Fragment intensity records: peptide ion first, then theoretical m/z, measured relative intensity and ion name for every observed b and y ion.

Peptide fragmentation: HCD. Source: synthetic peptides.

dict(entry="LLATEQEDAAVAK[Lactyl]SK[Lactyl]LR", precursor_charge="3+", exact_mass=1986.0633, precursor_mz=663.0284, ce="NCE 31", MZ=[175.119, 227.175, 244.663, 288.203, 298.213, 388.237, 399.260, 423.756, 473.290, 488.319, 508.809, 528.303, 575.351, 656.361, 666.362, 730.391, 775.467, 785.404, 845.436, 846.504, 850.441, 900.431, 937.497, 945.573, 971.468, 1016.610, 1042.505, 1087.647, 1141.573, 1202.674, 1212.611, 1331.717, 1459.775, 1588.818], int=[61.13, 27.03, 0.19, 25.63, 4.94, 15.39, 3.72, 14.71, 9.48, 27.20, 0.32, 4.44, 88.48, 5.00, 2.46, 0.68, 55.91, 2.49, 0.65, 100.00, 0.46, 14.17, 2.85, 27.66, 14.33, 11.65, 19.47, 3.45, 31.23, 3.05, 13.55, 2.49, 0.55, 1.71], ann=["y1", "b2", "y3^2+", "y2", "b3", "y5^2+", "b4", "y6^2+", "y7^2+", "y3", "y8^2+", "b5", "y4", "b6", "y11^2+", "y12^2+", "y5", "b7", "y14^2+", "y6", "b15^2+", "b8", "y16^2+", "y7", "b9", "y8", "b10", "y9", "b11", "y10", "b12", "y11", "y12", "y13"])

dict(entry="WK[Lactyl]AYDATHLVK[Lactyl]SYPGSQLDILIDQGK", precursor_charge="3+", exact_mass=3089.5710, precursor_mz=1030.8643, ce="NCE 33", MZ=[147.113, 204.134, 332.193, 387.203, 447.220, 458.240, 523.241, 560.304, 579.783, 621.303, 629.317, 673.388, 692.378, 729.375, 772.891, 773.909, 786.472, 854.422, 901.499, 1014.583, 1045.474, 1142.642, 1158.558, 1229.674, 1257.626, 1286.695, 1383.748, 1457.742, 1544.774, 1546.811, 1633.843, 1707.838], int=[15.75, 20.10, 29.49, 66.80, 57.57, 28.49, 22.94, 30.25, 17.77, 4.98, 7.11, 41.33, 31.32, 15.94, 6.42, 12.66, 20.09, 7.62, 22.12, 21.42, 10.90, 7.98, 34.50, 8.51, 32.89, 17.00, 100.00, 28.42, 8.40, 10.24, 8.85, 7.67], ann=["y1", "y2", "y3", "b2", "y4", "b3", "b8^2+", "y5", "b9^2+", "b4", "b10^2+", "y6", "y13^2+", "b11^2+", "b12^2+", "y14^2+", "y7", "b13^2+", "y8", "y9", "b8", "y10", "b9", "y11", "b10", "y12", "y13", "b11", "b12", "y14", "y15", "b13"])

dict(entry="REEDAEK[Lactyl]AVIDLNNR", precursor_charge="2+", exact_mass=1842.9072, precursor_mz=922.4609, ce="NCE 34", MZ=[175.119, 286.151, 289.162, 403.205, 415.194, 422.238, 465.712, 516.289, 530.221, 601.258, 631.316, 730.300, 843.468, 844.410, 930.416, 1001.453, 1100.522, 1114.621, 1213.606, 1243.664, 1314.701, 1328.633, 1429.728, 1441.717, 1558.771, 1669.803, 1687.813], int=[38.65, 5.63, 5.04, 4.82, 9.23, 2.93, 5.75, 100.00, 71.88, 3.43, 4.10, 16.47, 4.53, 5.38, 9.74, 16.88, 13.56, 18.24, 10.94, 7.90, 53.22, 77.29, 7.23, 3.85, 3.65, 6.74, 7.31], ann=["y1", "b2", "y2", "y3", "b3", "y7^2+", "b7^2+", "y4", "b4", "b5", "y5", "b6", "y7", "y14^2+", "b7", "b8", "b9", "y9", "b10", "y10", "y11", "b11", "y12", "b12", "y13", "b14", "y14"])